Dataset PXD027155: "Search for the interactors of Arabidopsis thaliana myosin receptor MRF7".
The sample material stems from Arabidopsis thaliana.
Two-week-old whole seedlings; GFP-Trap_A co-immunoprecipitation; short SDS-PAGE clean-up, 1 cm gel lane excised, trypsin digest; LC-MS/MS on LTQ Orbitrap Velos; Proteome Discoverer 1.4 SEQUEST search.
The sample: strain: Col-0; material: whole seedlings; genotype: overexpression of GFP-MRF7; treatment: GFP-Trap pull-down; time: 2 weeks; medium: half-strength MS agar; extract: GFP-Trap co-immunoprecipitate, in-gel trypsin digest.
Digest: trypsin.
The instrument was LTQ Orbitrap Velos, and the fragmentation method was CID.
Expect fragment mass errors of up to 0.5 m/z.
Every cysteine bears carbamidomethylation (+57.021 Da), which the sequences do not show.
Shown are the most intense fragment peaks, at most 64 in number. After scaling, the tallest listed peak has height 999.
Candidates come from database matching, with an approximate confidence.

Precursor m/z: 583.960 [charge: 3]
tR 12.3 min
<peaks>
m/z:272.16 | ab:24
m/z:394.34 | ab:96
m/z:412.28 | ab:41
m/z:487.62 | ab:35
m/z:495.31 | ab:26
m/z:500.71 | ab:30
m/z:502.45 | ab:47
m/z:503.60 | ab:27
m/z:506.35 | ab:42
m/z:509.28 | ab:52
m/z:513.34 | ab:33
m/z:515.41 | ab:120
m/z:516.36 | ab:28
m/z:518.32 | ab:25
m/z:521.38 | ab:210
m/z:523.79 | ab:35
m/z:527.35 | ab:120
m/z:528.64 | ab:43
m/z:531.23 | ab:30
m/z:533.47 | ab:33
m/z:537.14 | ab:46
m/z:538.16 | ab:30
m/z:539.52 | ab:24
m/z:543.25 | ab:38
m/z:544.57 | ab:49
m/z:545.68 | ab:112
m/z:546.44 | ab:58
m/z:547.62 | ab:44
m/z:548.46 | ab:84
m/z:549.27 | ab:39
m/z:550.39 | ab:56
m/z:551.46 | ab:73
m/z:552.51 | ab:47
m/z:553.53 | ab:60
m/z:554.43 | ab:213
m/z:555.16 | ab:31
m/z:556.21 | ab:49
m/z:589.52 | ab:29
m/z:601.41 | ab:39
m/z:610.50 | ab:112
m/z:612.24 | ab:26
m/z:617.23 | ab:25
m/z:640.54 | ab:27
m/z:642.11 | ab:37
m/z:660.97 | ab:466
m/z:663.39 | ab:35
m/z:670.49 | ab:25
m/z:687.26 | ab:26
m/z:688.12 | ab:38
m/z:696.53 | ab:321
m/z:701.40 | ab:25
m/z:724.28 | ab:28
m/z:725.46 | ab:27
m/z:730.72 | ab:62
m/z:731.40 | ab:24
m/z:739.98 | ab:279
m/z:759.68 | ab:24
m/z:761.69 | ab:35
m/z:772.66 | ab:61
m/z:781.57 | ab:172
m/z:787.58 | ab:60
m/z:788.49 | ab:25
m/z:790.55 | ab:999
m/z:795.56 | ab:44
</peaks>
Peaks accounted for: 790.55 is y15 2+, 660.97 is y12 2+, 696.53 is y13 2+, 739.98 is y14 2+, 554.43 is y16-H2O 3+, 781.57 is y15-H2O 2+, 527.35 is y15 3+, 610.50 is y11 2+, 545.68 is y10 2+, 394.34 is y7 2+, 787.58 is y7, 531.23 is b6, 518.32 is y4, 272.16 is b3
Call: AVTSATESSEPTATNKR
Estimated confidence: 99%
PTMs: none
Elemental formula: C70H120N22O30
Calculated mass: 1748.8541 Da
Bonds covered: 8 of 16
Neutral mass: 1748.858 Da